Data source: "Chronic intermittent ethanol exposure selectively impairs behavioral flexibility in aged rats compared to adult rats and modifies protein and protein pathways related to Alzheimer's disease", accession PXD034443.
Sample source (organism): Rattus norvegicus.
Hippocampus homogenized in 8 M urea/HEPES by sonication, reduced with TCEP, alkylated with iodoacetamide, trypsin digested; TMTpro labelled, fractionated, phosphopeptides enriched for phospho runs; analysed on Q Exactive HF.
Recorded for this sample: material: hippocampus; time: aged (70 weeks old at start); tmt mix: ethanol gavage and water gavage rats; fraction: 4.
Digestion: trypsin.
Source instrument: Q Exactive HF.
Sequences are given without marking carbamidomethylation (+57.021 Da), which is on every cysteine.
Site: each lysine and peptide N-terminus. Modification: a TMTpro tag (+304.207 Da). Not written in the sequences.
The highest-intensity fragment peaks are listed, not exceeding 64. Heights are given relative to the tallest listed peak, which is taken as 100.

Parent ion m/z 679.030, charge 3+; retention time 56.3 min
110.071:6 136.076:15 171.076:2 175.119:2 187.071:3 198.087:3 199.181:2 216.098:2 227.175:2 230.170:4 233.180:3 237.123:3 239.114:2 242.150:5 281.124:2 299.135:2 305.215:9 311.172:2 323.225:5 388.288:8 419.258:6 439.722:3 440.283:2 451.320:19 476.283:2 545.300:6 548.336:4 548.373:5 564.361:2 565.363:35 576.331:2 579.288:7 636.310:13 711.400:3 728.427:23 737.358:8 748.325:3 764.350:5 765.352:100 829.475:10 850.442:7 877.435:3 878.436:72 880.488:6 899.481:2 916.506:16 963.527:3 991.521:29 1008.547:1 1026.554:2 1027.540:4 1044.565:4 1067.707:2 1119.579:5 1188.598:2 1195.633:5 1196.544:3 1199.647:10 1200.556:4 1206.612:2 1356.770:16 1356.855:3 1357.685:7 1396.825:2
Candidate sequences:
  NCGELLQSTYNK [near certain]
Modifications: only the fixed ones
Calculated monoisotopic mass: 2034.0701 Da
Share of listed intensity explained: 77%
Backbone bonds with an ion: 11 of 11
Source protein: Small ribosomal subunit protein mS29 (Dap3, A0A0G2K264)
Position in protein: 162-173
Organism: Rattus norvegicus
Measured neutral mass: 2034.068 Da
Order taken from the database: none
Matched peaks: 765.352 [b(4)+]; 878.436 [b(5)+]; 565.363 [y(2)+]; 991.521 [b(6)+]; 728.427 [y(3)+]; 451.320 [y(1)+]; 916.506 [y(5)+]; 136.076 [Y immonium]; 636.310 [b(3)+]; 829.475 [y(4)+]; 305.215 [intact tag]; 737.358 [a(4)+]; 850.442 [a(5)+]; 579.288 [b(2)+]; 419.258 [b(1)+]; 1119.579 [b(7)+]; 242.150 [internal LQ]; 1044.565 [y(6)+]; 548.336 [y(2)-NH3+]; 1027.540 [y(6)-NH3+]; 963.527 [a(6)+]; 198.087 [internal QS-H2O]; 187.071 [internal GE]; 748.325 [b(4)-NH3+]; 711.400 [y(3)-NH3+]; 199.181 [internal LL-CO]; 1026.554 [y(6)-H2O+]; 1188.598 [b(8)-H2O+]; 899.481 [y(5)-NH3+]; 216.098 [internal QS]; 1206.612 [b(8)+]; 227.175 [internal LL]